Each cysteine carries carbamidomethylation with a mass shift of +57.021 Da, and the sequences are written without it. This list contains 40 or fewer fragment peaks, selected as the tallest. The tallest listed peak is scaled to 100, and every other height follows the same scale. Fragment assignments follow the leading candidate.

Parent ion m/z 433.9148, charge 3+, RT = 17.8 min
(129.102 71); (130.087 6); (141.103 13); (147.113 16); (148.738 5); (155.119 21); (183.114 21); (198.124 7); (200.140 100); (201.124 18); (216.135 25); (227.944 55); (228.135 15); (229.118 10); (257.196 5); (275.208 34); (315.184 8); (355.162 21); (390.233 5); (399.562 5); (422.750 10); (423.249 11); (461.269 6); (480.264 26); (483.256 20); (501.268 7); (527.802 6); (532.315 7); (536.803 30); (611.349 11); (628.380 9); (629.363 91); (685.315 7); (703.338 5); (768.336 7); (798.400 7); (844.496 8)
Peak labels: 147.113 -> y1, 275.208 -> y2, 390.233 -> y3, 461.269 -> y4, 532.315 -> y5, 629.363 -> y6, 315.184 -> y6²⁺, 844.496 -> y8, 422.750 -> y8²⁺, 480.264 -> y9²⁺, 536.803 -> y10²⁺, 228.135 -> b2, 129.102 -> y1-H2O, 130.087 -> y1-NH3, 257.196 -> y2-H2O, 527.802 -> y10-H2O²⁺, 200.140 -> a2, 198.124 -> internal SK-H2O, 201.124 -> internal LD-CO, 216.135 -> internal SK, 229.118 -> internal LD, 355.162 -> internal PAAN(deam), 483.256 -> internal PAAN(deam)K, 423.249 -> y8²⁺ 13C
ID: NILDSKPAAN(deam)KK
Certainty: near certain, 99%
Elemental formula: C56H98N16O19; Precursor error: +2.4 ppm; Precursor neutral mass: 1298.723 Da

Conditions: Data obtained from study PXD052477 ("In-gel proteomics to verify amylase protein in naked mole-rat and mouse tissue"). The study covers Mus musculus and Heterocephalus glaber. Experimental condition: extract: in-gel tryptic digest. Digestion was done with trypsin. Peptides were fragmented with HCD and the spectra were recorded on Orbitrap Exploris 480.